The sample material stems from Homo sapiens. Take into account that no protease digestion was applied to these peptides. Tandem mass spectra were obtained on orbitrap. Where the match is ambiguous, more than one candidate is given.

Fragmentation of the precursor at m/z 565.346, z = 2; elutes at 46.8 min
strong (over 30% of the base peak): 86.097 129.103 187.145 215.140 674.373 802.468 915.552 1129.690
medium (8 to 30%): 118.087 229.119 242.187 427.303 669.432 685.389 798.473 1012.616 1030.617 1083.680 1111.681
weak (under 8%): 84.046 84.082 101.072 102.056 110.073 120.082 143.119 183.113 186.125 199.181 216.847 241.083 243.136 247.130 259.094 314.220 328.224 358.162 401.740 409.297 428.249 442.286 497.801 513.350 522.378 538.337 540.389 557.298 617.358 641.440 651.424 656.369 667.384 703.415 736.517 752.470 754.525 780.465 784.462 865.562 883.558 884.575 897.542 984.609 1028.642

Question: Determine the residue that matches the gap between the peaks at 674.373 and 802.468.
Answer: Observed 128.095, residue mass 128.095, matched to lysine (K).

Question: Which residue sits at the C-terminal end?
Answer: Valine, V.

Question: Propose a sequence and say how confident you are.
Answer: TLIKGKIEEV
ID confidence: 99%

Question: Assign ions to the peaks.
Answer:
187.145  a2
1129.690  precursor
215.140  b2
915.552  y8
802.468  y7
86.097  Imm-L/I
674.373  y6
229.119  y2-H2O
1012.616  b9
242.187  int IK
118.087  y1
427.303  int IKGK
84.082  Imm-K-NH3
1028.642  y9
883.558  b8
984.609  a9
897.542  y8-H2O
328.224  b3
641.440  b6
102.056  Imm-E
784.462  y7-H2O
736.517  b7-H2O
259.094  int EE
243.136  int IE
247.130  y2
754.525  b7
314.220  int KGK
241.083  int EE-H2O
401.740  y7++
186.125  int KG
865.562  b8-H2O
358.162  y3-H2O
617.358  y5
428.249  int GKIE
513.350  b5
656.369  y6-H2O
84.046  Imm-E-H2O
442.286  b8++
497.801  b9-H2O++

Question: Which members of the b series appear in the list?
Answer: b2, b3, b5, b6, b7, b8 and b9.